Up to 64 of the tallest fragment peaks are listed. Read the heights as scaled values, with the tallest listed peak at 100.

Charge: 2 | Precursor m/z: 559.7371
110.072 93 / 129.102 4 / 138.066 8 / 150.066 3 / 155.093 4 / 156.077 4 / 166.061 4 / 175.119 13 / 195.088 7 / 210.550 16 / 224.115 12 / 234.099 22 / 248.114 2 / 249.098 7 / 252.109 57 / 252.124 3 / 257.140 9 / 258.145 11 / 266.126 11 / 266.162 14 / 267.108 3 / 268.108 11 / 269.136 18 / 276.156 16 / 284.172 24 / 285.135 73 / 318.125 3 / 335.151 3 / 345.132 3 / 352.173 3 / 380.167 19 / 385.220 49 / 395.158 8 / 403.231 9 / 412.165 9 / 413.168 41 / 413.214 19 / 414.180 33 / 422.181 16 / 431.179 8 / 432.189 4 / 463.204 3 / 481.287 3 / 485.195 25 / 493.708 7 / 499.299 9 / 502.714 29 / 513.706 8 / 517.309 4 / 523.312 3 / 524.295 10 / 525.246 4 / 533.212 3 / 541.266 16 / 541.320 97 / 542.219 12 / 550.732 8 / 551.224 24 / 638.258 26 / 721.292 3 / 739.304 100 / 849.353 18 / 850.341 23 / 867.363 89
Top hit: GGHQTSESC[+57.0215]R, almost certain
PTMs: carbamidomethylation on C9; Elemental formula: C41H67N17O18S; Calculated mass: 1117.4571 Da; Precursor error: +2.3 ppm; Protein's organism: Homo sapiens; Measured neutral mass: 1117.460 Da
Fragment assignments:
ion	m/z
H immonium	110.072
y1	175.119
int GH	195.088
a3	224.115
b3-H2O	234.099
b3	252.109
int HQ	266.126
y2-NH3	318.125
y2	335.151
a4	352.173
b4	380.167
y3	422.181
b5-H2O	463.204
y8-H2O 2+	493.708
y8 2+	502.714
y4-H2O	533.212
prec-H2O 2+	550.732
y4	551.224
y5	638.258
y6-H2O	721.292
y6	739.304
y7-H2O	849.353
y7-NH3	850.341
y7	867.363

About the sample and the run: organism=Homo sapiens. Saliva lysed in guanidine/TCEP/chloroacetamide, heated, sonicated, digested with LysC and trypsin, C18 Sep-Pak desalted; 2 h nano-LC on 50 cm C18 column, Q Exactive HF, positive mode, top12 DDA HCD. Experimental condition: material: stimulated saliva; extract: LysC and trypsin digest; method: nano-LC C18 reversed phase, Q Exactive HF, top12 DDA HCD. Proteolysis was carried out with trypsin. Peptides were fragmented with HCD.